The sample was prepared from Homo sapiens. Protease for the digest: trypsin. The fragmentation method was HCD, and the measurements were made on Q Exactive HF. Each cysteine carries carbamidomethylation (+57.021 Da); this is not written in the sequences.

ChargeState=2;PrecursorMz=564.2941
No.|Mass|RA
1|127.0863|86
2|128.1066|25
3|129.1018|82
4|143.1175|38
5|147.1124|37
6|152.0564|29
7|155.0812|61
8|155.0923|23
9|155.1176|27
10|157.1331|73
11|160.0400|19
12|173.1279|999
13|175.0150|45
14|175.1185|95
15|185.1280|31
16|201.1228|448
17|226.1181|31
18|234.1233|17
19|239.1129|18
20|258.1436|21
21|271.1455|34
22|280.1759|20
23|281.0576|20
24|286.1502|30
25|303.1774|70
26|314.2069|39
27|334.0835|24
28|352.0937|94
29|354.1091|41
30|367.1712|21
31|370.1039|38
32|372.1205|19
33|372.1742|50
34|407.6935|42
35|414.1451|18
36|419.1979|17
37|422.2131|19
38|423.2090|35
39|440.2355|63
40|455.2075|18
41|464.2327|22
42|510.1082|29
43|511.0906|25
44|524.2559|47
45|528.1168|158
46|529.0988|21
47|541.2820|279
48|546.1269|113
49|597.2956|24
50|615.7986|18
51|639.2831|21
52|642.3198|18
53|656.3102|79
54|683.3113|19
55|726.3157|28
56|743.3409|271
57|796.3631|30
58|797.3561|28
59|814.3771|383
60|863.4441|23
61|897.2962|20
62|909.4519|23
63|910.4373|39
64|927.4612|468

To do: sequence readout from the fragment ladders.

The precursor ion (m/z 564.2941, charge 2+) has a neutral mass of 1126.574 Da.

The y ions, taken from the C-terminus, build up from water plus a proton (19.018):
y1 175.1185: +156.1007 = R
y2 303.1774: +128.0589 = Q
y3 440.2355: +137.0581 = H
y4 541.2820: +101.0465 = T
y5 656.3102: +115.0282 = D
y6 743.3409: +87.0307 = S
y7 814.3771: +71.0362 = A
y8 927.4612: +113.0841 = L/I
Mass difference, last y ion to MH+: 200.12 = a gap that could be L/I + S, or T + V

In the b series, reading runs from the N-terminus and begins at a proton (1.007):
b2 201.1228: +200.1155 = a gap that could be L/I + S, or T + V
b3 314.2069: +113.0841 = L/I

Reading, N- to C-terminus: <200.1155>LASDTHQR (unresolved stretches are given as masses). L stands for leucine or isoleucine, which have the same mass.

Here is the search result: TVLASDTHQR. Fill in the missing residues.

TV accounts for the 200.1155 gap (calc. 200.116).
Its calculated mass is 1126.573 Da, and the precursor gives 1126.574.

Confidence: very high, 99%
Fragment annotation:
a2	173.1279
y8	927.4612
b2	201.1228
y7	814.3771
y4	541.2820
y6	743.3409
y1	175.1185
y5	656.3102
int LA-CO	157.1331
y2	303.1774
y3	440.2355
y6(2+)	372.1742
y4-NH3	524.2559
y7(2+)	407.6935
b3	314.2069
y8-NH3	910.4373
y3-NH3	423.2090
int LA	185.1280
y2-NH3	286.1502
y7-H2O	796.3631
y6-NH3	726.3157
y7-NH3	797.3561
y8-H2O	909.4519
y8(2+)	464.2327
y5-NH3	639.2831
int THQ	367.1712
int TH	239.1129